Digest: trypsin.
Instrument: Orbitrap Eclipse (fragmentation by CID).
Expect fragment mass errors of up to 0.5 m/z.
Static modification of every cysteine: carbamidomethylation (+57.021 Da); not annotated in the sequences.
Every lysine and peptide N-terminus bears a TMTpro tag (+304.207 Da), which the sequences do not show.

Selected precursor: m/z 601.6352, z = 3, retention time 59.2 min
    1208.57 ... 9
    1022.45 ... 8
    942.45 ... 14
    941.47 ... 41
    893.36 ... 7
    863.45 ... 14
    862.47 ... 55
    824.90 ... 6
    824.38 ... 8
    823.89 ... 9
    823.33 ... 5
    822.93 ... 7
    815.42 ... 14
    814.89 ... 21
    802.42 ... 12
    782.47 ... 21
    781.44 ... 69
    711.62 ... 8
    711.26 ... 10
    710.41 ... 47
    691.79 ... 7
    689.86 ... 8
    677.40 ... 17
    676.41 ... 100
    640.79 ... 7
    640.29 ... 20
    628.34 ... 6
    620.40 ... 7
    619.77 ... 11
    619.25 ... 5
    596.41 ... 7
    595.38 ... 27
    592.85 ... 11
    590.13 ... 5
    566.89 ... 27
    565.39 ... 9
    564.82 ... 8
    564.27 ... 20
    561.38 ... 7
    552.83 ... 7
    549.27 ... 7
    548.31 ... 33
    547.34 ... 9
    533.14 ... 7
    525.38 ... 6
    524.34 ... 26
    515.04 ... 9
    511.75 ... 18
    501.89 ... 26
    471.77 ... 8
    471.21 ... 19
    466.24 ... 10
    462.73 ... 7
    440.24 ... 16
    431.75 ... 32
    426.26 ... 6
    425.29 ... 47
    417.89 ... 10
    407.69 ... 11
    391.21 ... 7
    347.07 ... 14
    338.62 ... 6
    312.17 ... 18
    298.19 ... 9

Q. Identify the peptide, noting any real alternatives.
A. AGDQWCADAVIHR, very strong, 99%

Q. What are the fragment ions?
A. 298.19 = y5^2; 312.17 = y2; 391.21 = y7^2; 425.29 = y3; 426.26 = y3 13C; 431.75 = b5^2; 471.21 = y8^2; 511.75 = b6^2; 524.34 = y4; 525.38 = y4 13C; 547.34 = b7^2; 548.31 = b3; 549.27 = b3 13C; 564.27 = y9^2; 595.38 = y5; 596.41 = y5 13C; 628.34 = y10^2; 640.29 = b9^2; 676.41 = b4; 677.40 = b4 13C; 689.86 = b10^2; 710.41 = y6; 711.26 = y6 13C; 781.44 = y7; 782.47 = y7 13C; 814.89 = b12^2; 862.47 = b5; 863.45 = b5 13C; 941.47 = y8; 942.45 = y8 13C; 1022.45 = b6; 1208.57 = b8

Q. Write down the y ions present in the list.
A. y2, y3, y4, y5, y6, y7, y8, y9 and y10.

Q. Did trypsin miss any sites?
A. Count: 0.

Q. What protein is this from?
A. Putative penicillin acylase (KY5_1558c, A0A291Q500), residues 905 to 917.

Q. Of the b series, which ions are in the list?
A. b3, b4, b5, b6, b7, b8, b9, b10 and b12.